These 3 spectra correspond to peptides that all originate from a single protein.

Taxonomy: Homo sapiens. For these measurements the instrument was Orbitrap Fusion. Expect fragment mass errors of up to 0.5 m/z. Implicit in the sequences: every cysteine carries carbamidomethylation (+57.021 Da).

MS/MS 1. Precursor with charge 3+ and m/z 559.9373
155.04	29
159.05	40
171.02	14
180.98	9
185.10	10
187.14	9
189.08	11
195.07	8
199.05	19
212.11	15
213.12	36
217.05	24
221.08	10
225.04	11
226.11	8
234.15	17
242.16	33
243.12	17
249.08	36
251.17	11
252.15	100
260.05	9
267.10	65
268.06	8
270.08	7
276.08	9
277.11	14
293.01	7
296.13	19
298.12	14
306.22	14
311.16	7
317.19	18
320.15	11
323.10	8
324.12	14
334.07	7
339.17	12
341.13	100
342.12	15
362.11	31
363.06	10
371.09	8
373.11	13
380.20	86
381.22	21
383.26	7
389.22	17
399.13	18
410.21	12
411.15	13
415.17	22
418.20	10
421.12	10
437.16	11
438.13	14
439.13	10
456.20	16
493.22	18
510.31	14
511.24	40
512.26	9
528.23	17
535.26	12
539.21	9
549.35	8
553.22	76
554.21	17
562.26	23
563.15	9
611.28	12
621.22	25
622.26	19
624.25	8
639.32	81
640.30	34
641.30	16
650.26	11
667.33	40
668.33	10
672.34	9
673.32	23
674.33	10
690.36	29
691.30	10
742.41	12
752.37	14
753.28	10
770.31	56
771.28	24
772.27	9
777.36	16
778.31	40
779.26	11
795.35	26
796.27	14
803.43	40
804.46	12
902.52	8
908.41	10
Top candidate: EHIMQMLQNPDWK[+8.0142] (99%)
Peaks accounted for: y1 (155.04), immonium W (159.05), b2-H2O (249.08), b2 (267.10), b5-H2O++ (311.16), b5++ (320.15), y2-NH3 (324.12), y5++ (334.07), y2 (341.13), b3 (380.20), b3 iso1 (381.22), y3 (456.20), b4-H2O (493.22), b4 (511.24), b4 iso1 (512.26), y4-H2O (535.26), y4 (553.22), y4 iso1 (554.21), b5-H2O (621.22), b5 (639.32), b5 iso1 (640.30), y5-NH3 or y10++ (650.26), y5 (667.33), y5 iso1 (668.33), b6 (770.31), b6 iso1 (771.28), y6 (795.35), y6 iso1 (796.27), y7 (908.41)

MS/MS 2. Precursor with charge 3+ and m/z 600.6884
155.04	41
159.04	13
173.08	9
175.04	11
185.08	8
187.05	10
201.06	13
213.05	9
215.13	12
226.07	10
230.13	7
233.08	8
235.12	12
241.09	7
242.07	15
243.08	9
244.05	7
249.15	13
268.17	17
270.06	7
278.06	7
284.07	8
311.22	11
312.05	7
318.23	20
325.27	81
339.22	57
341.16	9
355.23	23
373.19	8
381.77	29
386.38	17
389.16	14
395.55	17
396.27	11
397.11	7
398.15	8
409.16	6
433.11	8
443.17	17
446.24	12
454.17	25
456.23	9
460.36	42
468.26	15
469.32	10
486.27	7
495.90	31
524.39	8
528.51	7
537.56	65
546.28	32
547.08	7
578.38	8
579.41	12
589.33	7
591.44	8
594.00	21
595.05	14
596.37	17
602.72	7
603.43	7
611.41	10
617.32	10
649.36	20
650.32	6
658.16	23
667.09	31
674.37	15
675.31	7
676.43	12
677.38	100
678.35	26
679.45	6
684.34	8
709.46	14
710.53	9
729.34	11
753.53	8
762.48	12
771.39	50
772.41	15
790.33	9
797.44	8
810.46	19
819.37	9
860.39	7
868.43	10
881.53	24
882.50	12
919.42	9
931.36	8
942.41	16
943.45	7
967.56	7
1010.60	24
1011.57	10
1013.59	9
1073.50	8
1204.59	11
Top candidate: YLR[+10.0083]PHLEATLQLSLK[+8.0142] (99%)
Peaks accounted for: y1 (155.04), a2 (249.15), y2 (268.17), b5++ (339.22), y3 (355.23), b3 (443.17), b7++ (460.36), y4 (468.26), b8++ (495.90), b9-H2O++ (537.56), b9++ (546.28), y5-H2O (578.38), y5 (596.37), b10++ (602.72), a5 (649.36), b11++ (667.09), b5 (677.38), b5 iso1 (678.35), y6 (709.46), y13-H2O++ (753.53), y13++ or a6 (762.48), y7 (810.46), y8 (881.53), y8 iso1 (882.50), b7 (919.42), y9 (1010.60), y9 iso1 (1011.57), b9-H2O (1073.50), b10 (1204.59)

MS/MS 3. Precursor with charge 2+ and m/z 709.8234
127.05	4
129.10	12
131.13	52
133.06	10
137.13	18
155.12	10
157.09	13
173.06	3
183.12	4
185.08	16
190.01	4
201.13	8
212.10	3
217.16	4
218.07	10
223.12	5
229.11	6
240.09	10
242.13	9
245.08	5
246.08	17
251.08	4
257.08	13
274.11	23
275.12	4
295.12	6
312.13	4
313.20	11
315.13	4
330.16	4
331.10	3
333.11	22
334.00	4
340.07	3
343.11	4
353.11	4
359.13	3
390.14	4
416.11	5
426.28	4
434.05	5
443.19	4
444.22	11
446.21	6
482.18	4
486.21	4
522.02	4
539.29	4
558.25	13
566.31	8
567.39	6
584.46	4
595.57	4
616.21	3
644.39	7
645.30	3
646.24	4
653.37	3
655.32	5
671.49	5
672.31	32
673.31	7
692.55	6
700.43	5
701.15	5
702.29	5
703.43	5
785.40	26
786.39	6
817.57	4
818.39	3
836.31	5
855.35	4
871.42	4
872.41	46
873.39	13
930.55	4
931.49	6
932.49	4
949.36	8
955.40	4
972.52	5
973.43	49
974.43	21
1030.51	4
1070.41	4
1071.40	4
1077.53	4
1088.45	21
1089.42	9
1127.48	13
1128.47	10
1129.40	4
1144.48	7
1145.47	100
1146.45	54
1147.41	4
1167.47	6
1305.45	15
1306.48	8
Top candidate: LCGDTSLNNMQR[+10.0083] (99%)
Peaks accounted for: y1 (185.08), a2 (246.08), b2-NH3 (257.08), b2 (274.11), y2-H2O (295.12), y2 (313.20), y3-H2O (426.28), y3 (444.22), b4 (446.21), y4 (558.25), b6-H2O (616.21), y5-NH3 (655.32), y5 (672.31), y5 iso1 (673.31), y6 (785.40), y6 iso1 (786.39), y7-NH3 (855.35), y7 (872.41), y7 iso1 (873.39), y8-H2O (955.40), y8 (973.43), y8 iso1 (974.43), y9-H2O (1070.41), y9 (1088.45), y10-H2O (1127.48), y10 (1145.47), y10 iso1 (1146.45), y11 (1305.45), y11 iso1 (1306.48)

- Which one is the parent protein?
  Importin-5 (IPO5, O00410).

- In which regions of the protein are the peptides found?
  YLRPHLEATLQLSLK (250-264), LCGDTSLNNMQR (265-276), EHIMQMLQNPDWK (361-373).

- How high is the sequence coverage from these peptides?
  They account for 40 of the protein's 1097 residues (4%).